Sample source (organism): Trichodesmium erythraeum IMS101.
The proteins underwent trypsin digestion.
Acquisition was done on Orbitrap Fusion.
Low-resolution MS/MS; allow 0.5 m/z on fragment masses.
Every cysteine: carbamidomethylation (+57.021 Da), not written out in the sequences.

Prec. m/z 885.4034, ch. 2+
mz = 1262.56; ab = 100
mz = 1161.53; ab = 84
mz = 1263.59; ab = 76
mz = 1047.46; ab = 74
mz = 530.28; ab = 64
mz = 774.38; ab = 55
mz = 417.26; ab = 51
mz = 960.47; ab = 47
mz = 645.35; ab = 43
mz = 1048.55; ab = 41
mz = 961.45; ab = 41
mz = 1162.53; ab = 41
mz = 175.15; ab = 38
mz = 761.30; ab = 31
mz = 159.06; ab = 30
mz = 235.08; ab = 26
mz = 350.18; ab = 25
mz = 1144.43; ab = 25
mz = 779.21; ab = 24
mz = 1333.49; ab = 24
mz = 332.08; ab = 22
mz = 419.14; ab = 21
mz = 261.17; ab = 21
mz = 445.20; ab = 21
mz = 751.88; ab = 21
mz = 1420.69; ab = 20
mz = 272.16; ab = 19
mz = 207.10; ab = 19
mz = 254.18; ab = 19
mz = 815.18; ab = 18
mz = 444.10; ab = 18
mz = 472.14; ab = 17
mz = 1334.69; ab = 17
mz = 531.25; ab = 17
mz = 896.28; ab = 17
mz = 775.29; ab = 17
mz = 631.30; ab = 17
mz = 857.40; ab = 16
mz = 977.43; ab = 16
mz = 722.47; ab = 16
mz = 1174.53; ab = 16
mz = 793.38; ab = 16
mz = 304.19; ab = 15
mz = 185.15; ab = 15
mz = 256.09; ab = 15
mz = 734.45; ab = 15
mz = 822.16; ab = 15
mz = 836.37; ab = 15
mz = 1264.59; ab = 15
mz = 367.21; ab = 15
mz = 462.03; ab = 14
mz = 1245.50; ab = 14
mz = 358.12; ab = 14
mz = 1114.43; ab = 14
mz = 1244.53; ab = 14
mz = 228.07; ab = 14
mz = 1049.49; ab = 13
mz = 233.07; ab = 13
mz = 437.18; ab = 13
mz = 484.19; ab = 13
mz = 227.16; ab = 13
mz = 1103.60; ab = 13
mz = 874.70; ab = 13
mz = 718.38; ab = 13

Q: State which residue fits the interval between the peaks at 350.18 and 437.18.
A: Subtraction gives 87.00, which matches the residue mass of serine (S) (87.03).

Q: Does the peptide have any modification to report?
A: The answer is no.

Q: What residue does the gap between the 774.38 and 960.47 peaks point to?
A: Observed 186.09, residue mass 186.08, matched to tryptophan (W).

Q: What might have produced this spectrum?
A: FSDSATNSWEDILER [99%]

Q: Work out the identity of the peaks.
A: 1262.56 is y10, 1161.53 is y9, 1263.59 is y10 M+1, 1047.46 is y8, 530.28 is y4, 774.38 is y6, 417.26 is y3, 960.47 is y7, 645.35 is y5, 1048.55 is y8 M+1, 1162.53 is y9 M+1, 175.15 is y1, 159.06 is imm. W, 235.08 is b2, 350.18 is b3, 1333.49 is y11, 332.08 is b3-H2O, 419.14 is b4-H2O, 1420.69 is y12, 207.10 is a2, 531.25 is y4 M+1, 775.29 is y6 M+1, 304.19 is y2, 1244.53 is y10-H2O, 437.18 is b4

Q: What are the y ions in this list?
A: y1, y2, y3, y4, y5, y6, y7, y8, y9, y10, y11 and y12.